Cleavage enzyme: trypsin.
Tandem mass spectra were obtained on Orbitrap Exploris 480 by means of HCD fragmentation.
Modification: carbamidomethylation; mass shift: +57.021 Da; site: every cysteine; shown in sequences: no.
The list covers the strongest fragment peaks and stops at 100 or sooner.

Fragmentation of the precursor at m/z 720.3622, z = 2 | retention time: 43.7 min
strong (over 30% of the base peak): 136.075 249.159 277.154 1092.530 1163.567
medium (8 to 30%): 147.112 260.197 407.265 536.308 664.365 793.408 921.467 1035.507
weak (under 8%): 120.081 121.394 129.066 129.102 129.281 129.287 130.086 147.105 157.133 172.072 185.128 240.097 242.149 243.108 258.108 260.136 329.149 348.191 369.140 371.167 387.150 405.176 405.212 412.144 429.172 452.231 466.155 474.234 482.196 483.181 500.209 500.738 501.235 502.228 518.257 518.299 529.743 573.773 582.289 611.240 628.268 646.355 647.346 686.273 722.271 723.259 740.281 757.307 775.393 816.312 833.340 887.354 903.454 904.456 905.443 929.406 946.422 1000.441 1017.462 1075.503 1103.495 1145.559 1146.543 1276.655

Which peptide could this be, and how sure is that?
{"YLAGNQEQEFLK": 0.99}

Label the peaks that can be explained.
249.159	a2
136.075	imm Y
1163.567	y10
277.154	b2
1092.530	y9
793.408	y6
147.112	y1
664.365	y5
921.467	y7
1035.507	y8
260.197	y2
407.265	y3
536.308	y4
1146.543	y10-NH3
130.086	y1-NH3
243.108	internal NQ
129.102	y1-H2O
348.191	b3
1075.503	y9-NH3
1276.655	y11
185.128	internal LA
500.209	internal NQEQ
157.133	internal LA-CO
120.081	imm F
258.108	internal QE
129.066	internal AG
369.140	internal EQE-H2O
452.231	y7-H2O^2
646.355	y5-H2O
518.299	y4-H2O
775.393	y6-H2O
371.167	internal AGNQ
405.176	internal QEF
573.773	y10-NH3^2
518.257	y8^2
502.228	b5-NH3
1145.559	y10-H2O
405.212	b4
582.289	y10^2
429.172	internal GNQE
172.072	internal GN
903.454	y7-H2O
240.097	internal QE-H2O
387.150	internal EQE
242.149	internal LAG

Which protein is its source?
Glycinin G1 (GY1, P04776, Glycine max), residues 183 to 194; the same sequence is also encoded elsewhere (other genes: 1).